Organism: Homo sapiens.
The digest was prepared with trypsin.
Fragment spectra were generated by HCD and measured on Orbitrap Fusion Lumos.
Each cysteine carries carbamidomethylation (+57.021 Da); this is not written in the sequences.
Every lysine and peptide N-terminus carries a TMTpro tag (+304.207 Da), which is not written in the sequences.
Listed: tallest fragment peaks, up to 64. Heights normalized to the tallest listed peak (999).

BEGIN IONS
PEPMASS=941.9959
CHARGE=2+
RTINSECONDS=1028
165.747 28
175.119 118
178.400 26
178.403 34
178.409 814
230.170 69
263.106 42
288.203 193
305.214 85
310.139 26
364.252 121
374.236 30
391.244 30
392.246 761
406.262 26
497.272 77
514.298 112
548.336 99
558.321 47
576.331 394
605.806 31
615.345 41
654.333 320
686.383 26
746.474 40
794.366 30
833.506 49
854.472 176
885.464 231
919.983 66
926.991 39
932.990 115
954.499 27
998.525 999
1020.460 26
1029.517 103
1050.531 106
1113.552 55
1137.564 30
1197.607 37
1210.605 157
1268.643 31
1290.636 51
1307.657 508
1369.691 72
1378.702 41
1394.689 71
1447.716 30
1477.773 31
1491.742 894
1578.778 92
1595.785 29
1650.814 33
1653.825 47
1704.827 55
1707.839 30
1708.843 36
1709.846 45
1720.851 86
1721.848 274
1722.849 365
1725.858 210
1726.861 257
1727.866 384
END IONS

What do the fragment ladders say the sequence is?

Neutral precursor mass: 1881.977 Da, from m/z 941.9959 at charge 2+.

y ladder from the C-terminus, baseline water + proton = 19.018:
y1 175.119: +156.101 = R
y2 288.203: +113.084 = L/I
y4 514.298: +226.095 = possibly E + P
y5 615.345: +101.047 = T
y6 686.383: +71.038 = A
y8 854.472: +168.089 = possibly A + P
y10 998.525: +144.053 = possibly G + S
y11 1113.552: +115.027 = D
y12 1210.605: +97.053 = P
y13 1307.657: +97.052 = P
y14 1394.689: +87.032 = S
y15 1491.742: +97.053 = P
What remains between the final y ion and the whole peptide (MH+)? 391.24 = S with the terminal +304.21

b series (read from the N-terminus; start 1.007, a proton):
b1 392.246: +391.239 = S with the terminal +304.21
b3 576.331: +184.085 = possibly P + S
b ion 885.464: +309.133 = unidentified residues
b ion 1029.517: +144.053 = possibly G + S
b ion 1197.607: +168.090 = possibly A + P
b ion 1268.643: +71.036 = A
b ion 1369.691: +101.048 = T
b ion 1595.785: +226.094 = possibly E + P
The gap from the last b ion to the whole peptide (MH+, less water) is 269.19, which corresponds to possibly L/I + R

What the steps support is SPSPPD<gap 144.053><gap 168.090>AT<gap 226.094>LR; they leave the rest open. Each L may be isoleucine.

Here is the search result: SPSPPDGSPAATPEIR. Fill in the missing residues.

- GS: calculated 144.053, observed 144.053
- PA: calculated 168.090, observed 168.090
- PE: calculated 226.095, observed 226.094
Peptide mass: 1881.976 Da (calculated).

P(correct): 99%
Identified fragments: 175.119 y1, 288.203 y2, 305.214 cleaved tag, 310.139 internal-PPD, 364.252 a1, 392.246 b1, 497.272 y4-NH3, 514.298 y4, 548.336 a3, 558.321 b3-H2O, 576.331 b3, 605.806 y12++, 615.345 y5, 654.333 y13++, 686.383 y6, 854.472 y8, 885.464 b6, 932.990 parent-H2O++, 998.525 y10, 1029.517 b8, 1113.552 y11, 1197.607 b10, 1210.605 y12, 1268.643 b11, 1290.636 y13-NH3, 1307.657 y13, 1369.691 b12, 1394.689 y14, 1491.742 y15, 1595.785 b14